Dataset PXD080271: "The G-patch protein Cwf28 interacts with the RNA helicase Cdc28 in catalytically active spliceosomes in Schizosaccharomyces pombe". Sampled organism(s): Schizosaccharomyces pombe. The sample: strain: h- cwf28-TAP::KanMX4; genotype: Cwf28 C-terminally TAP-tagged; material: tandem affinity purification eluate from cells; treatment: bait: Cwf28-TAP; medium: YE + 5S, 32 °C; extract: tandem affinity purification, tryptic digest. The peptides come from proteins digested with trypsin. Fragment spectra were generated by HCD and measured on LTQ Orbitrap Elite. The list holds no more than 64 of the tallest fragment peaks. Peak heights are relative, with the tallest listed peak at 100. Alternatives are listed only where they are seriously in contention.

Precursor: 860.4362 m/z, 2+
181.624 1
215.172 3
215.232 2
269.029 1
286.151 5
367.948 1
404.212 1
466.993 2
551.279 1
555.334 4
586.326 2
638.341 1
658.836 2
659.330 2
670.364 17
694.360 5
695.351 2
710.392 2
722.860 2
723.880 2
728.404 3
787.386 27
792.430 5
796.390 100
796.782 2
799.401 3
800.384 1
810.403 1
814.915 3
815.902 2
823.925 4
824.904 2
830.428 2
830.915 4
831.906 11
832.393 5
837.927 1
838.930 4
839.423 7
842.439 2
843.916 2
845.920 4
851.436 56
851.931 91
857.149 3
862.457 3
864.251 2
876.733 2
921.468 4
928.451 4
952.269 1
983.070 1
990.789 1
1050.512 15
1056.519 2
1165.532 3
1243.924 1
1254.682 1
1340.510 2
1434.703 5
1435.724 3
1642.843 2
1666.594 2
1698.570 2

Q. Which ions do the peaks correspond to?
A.
* 404.212 = y4
* 551.279 = y5
* 792.430 = y7
* 921.468 = y8
* 1050.512 = y9
* 1165.532 = y10
* 1434.703 = y12
* 286.151 = b2
* 555.334 = b4
* 670.364 = b5
* 799.401 = b6
* 928.451 = b7
* 1056.519 = b8
* 658.836 = b10^2+
* 694.360 = b11^2+
* 722.860 = b12^2+
* 787.386 = b13^2+
* 851.436 = parent-H2O^2+
* 851.931 = parent-NH3^2+

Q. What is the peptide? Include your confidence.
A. {"REIRDEEQLFAGEK": 0.99}

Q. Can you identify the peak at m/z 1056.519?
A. It is b8 at m/z 1056.519: the first 8 residues (REIRDEEQ), charge 1+.

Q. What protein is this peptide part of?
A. Pre-mRNA-splicing factor ATP-dependent RNA helicase-like protein cdc28 (cdc28, Q10752), residues 257 to 270.

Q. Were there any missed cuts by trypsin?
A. 2, namely after R1 and R4.